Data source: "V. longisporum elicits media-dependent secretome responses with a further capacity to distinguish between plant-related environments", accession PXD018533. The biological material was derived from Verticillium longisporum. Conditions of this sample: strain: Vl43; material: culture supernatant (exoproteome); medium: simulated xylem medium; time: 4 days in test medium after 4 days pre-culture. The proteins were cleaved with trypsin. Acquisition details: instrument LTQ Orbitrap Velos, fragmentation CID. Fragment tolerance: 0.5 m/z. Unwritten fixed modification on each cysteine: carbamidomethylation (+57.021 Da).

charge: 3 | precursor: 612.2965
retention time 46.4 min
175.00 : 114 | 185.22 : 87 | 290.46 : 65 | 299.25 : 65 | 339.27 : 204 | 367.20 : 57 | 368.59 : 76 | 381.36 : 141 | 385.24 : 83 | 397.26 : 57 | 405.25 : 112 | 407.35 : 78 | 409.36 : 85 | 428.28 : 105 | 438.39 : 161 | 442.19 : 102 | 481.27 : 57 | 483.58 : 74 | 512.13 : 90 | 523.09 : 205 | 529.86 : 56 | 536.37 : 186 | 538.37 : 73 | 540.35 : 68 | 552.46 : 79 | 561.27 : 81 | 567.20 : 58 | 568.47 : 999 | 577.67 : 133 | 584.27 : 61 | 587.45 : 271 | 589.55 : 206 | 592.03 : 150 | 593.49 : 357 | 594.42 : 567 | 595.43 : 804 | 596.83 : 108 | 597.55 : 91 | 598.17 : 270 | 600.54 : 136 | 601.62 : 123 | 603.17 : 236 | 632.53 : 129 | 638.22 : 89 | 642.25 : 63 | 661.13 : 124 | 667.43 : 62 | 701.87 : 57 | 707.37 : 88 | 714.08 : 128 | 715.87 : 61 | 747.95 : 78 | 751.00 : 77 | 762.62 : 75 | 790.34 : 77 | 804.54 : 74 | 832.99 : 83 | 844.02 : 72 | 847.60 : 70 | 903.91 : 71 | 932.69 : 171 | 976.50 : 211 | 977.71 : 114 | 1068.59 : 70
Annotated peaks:
mz,ion
175.00,y(1)+ +R
290.46,y(2)+ +D
405.25,y(3)+ +D
632.53,y(5)+ +NI
790.34,y(7)+ +SA
714.08,y(13)++
409.36,b(3)+ +MYN
932.69,b(8)+
567.20,b(10)++ +LS
593.49,b(11)-H2O++
381.36,a(3)+
Proposed peptide: MYNPLQQGLSANIDDR, good, 90%
Elemental formula: C77H123N23O27S
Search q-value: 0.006
Observed mass: 1833.868 Da